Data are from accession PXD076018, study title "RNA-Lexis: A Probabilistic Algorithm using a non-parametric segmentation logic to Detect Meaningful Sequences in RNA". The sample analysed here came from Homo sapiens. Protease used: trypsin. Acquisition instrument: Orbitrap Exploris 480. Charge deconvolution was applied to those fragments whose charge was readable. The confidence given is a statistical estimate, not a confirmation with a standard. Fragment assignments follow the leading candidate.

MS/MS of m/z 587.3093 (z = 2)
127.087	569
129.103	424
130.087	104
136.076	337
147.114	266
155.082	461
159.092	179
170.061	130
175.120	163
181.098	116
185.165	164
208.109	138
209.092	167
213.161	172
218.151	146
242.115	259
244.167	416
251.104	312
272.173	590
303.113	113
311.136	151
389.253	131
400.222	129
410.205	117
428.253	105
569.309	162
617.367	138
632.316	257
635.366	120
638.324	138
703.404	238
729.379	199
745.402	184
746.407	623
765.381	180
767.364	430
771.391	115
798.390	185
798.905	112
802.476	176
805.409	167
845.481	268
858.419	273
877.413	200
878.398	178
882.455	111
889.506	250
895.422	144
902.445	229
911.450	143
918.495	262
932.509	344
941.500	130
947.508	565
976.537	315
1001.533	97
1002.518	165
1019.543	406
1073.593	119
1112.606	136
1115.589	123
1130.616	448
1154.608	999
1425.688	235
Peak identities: {"y1": 147.114, "y2": 218.151, "y3": 389.253, "y5": 617.367, "y6": 746.407, "y7": 845.481, "y8": 932.509, "y9": 1019.543, "b2": 155.082, "b3": 242.115, "y1-18": 129.103, "y1-17": 130.087, "y6-17": 729.379, "y9-18": 1001.533, "y9-17": 1002.518, "b4-18": 311.136, "b5-18": 410.205, "b8-18": 767.364, "a2": 127.087, "int. DIK[Carbamyl]": 400.222}
Peptide: GPSSVEDIK[Carbamyl]AK (0.90)
Monoisotopic mass: 1172.6037 Da
Error: +0.3 ppm
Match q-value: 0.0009
From protein: Nucleophosmin (NPM1, P06748)
Protein positions: 240-250
Precursor neutral mass: 1172.604 Da